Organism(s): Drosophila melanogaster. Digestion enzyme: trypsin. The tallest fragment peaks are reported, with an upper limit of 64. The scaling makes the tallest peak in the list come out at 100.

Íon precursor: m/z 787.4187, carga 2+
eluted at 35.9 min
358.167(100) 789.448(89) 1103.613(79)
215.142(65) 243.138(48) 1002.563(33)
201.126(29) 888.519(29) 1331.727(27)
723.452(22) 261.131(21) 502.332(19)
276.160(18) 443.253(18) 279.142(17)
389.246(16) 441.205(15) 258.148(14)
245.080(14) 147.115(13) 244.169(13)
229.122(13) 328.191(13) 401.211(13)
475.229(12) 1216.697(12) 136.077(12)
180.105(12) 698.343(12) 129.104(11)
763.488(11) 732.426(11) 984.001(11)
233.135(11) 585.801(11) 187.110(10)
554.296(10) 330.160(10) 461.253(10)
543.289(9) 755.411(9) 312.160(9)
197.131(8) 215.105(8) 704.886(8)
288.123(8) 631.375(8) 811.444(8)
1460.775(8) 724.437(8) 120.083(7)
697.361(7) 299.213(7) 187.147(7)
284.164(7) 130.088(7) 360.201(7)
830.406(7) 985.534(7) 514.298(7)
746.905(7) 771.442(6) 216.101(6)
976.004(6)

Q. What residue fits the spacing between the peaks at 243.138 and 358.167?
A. The two peaks differ by 115.029; this matches aspartate (D), residue mass 115.027.

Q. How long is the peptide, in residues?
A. Length: 14 residues.

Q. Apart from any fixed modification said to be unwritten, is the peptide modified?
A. No, none.

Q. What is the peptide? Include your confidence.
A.
1) IEDITNVGTELIEK (confidence 0.99)

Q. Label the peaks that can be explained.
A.
358.167: b(3)
789.448: y(7)
1103.613: y(10)
215.142: a(2)
243.138: b(2)
1002.563: y(9)
201.126: internal DI-CO
888.519: y(8)
1331.727: y(12)
502.332: y(4)
276.160: y(2)
389.246: y(3)
258.148: y(2)-H2O
245.080: internal ED
147.115: y(1)
229.122: internal DI
401.211: internal GTEL
1216.697: y(11)
129.104: y(1)-H2O
732.426: y(6)
554.296: b(5)-H2O
288.123: internal GTE
631.375: y(5)
1460.775: y(13)
130.088: y(1)-NH3
985.534: y(9)-NH3
771.442: y(7)-H2O
216.101: internal TN

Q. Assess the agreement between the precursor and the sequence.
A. Referenced to the computed m/z of 787.4196, the error is -1.2 ppm.

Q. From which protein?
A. Spectrin alpha chain (alpha-Spec, P13395), residues 631 to 644.

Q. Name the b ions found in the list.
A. b2 and b3.

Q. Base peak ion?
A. The peak at m/z 358.167 belongs to b(3), i.e. the first 3 residues (IED), charge 1+.